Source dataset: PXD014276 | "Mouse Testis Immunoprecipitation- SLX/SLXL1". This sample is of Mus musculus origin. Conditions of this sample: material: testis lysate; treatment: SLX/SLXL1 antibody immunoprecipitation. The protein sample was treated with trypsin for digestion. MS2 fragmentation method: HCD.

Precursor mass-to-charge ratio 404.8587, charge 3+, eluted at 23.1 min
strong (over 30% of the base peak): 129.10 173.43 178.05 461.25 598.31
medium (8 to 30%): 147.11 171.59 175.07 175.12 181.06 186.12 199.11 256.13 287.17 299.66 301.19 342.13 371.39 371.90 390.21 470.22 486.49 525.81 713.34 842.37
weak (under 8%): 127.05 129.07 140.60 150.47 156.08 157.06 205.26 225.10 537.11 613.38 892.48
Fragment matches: y1 +R (175.12) | y3 +QS (390.21) | y4 +A (461.25) | y5 +H (598.31) | y5^2+ (299.66) | y6 +N[Deamidated] (713.34) | y7 +E (842.37) | y8^2+ +P (470.22) | b2 +SS (175.07) | b2-H2O (157.06) | b3-H2O (256.13)
Likeliest peptide: SSVPEN[Deamidated]HAQSR - secure
Mods: deamidation on N6 | Mass error: +1.0 ppm | Matched intensity: 36% | Backbone bonds with an ion: 8 of 10 | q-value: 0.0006 | Protein match: Serine/arginine repetitive matrix protein 2 (Srrm2, Q8BTI8) | Protein's organism: Mus musculus | Measured neutral mass: 1211.554 Da | Order not shown by the fragments: Q9-S10